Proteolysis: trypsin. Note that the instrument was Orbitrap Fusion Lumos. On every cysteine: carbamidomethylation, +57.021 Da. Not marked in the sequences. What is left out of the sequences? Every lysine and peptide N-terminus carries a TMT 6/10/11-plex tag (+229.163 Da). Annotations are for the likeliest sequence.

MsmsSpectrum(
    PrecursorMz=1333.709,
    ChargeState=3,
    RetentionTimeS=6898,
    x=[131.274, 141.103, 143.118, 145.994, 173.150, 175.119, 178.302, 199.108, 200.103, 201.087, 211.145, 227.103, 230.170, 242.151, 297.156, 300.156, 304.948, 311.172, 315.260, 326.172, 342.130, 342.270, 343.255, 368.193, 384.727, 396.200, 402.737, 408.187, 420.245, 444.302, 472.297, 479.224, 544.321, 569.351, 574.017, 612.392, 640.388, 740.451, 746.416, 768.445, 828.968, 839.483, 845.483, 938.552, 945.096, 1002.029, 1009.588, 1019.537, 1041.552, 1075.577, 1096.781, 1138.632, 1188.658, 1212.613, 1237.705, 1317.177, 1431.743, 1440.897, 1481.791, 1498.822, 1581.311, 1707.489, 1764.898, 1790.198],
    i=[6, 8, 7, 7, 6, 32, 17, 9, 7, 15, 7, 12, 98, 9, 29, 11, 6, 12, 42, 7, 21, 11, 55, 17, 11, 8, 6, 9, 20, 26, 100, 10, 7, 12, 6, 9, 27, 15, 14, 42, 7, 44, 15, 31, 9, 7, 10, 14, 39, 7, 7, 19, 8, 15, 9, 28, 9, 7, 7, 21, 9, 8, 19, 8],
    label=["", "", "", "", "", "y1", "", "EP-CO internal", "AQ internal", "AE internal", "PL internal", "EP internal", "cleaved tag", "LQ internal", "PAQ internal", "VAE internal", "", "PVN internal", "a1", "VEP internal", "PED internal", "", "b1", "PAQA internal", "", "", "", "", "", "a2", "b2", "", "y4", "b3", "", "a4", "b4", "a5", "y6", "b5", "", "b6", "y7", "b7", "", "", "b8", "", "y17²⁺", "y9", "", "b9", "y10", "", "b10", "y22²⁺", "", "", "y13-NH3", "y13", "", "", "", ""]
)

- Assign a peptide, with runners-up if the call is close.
  IEPAQAVAEVEPLPEDYYTRPVNLTEVTTLQQR (0.99)

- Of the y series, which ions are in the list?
  y1, y4, y6, y7, y9, y10, y13, y17 and y22.

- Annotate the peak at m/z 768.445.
  m/z 768.445 = b5; the first 5 residues (IEPAQ), charge 1+.

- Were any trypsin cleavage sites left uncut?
  None.